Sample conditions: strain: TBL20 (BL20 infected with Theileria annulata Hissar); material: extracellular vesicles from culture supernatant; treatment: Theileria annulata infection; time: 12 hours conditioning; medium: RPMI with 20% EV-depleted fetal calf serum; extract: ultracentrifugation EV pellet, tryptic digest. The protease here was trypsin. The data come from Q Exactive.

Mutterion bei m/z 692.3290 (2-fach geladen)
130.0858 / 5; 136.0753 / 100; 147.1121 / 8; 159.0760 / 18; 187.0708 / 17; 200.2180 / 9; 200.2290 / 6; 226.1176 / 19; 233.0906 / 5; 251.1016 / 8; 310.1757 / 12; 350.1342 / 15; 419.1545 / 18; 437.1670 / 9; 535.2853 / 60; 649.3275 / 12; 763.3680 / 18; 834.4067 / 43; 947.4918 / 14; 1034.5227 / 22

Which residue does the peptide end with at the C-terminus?
The residue is lysine (K).

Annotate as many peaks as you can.
y1 = 147.1121, y2 = 310.1757, y4 = 535.2853, y5 = 649.3275, y6 = 763.3680, y7 = 834.4067, y8 = 947.4918, y9 = 1034.5227, b2 = 187.0708, b3 = 350.1342, b4 = 437.1670, y1-17 = 130.0858, b4-18 = 419.1545, a2 = 159.0760, internal PQ = 226.1176, internal YS-18 = 233.0906, internal YS = 251.1016, imm(Y) = 136.0753

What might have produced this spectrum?
  DAYSLANNPQYK, 0.99

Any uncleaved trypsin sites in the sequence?
None.

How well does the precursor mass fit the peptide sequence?
m/z (calc) = 692.3306; error = -2.3 ppm.

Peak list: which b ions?
b2, b3 and b4.

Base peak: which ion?
At m/z 136.0753: imm(Y), corresponding to the immonium ion of tyrosine.